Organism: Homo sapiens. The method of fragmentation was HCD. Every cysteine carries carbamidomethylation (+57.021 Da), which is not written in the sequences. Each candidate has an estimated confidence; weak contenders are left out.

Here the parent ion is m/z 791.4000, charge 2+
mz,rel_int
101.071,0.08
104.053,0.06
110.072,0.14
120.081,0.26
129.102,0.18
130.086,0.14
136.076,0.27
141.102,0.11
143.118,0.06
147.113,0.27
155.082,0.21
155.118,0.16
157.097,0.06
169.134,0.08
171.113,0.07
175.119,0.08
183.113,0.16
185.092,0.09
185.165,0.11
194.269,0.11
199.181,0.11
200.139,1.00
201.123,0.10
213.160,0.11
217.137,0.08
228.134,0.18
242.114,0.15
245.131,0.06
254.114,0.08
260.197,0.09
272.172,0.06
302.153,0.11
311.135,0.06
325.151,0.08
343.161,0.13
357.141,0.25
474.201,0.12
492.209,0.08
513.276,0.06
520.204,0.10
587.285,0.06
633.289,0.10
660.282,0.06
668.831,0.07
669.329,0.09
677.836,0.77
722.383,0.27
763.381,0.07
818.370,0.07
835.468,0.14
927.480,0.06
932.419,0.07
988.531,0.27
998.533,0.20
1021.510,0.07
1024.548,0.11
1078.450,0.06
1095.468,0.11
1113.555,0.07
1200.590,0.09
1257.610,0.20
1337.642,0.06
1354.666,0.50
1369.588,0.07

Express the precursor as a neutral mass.
By the relation M = (m/z − 1.00728) × 2, M is 1580.785 Da.

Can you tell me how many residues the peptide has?
Length: 14 residues.

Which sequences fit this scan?
  NIPGSDYINANYIK (prob. 0.99)

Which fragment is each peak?
200.139,a2
677.836,y12++
1354.666,y12
722.383,y6
147.113,y1
136.076,imm. Y
357.141,internal PGSD
155.082,internal PG
1257.610,y11
998.533,y8
228.134,b2
129.102,y1-H2O
242.114,internal PGS
835.468,y7
130.086,y1-NH3
633.289,internal PGSDYI
520.204,internal PGSDY
1200.590,y10
260.197,y2
669.329,y12-H2O++ M+1
1113.555,y9
668.831,y12-H2O++
1337.642,y12-NH3

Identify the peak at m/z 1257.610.
The peak at m/z 1257.610 is the ion y11, which here means the last 11 residues (GSDYINANYIK), charge 1+.

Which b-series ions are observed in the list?
b2.

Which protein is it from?
Tyrosine-protein phosphatase non-receptor type 6 (PTPN6, P29350), residues 295 to 308.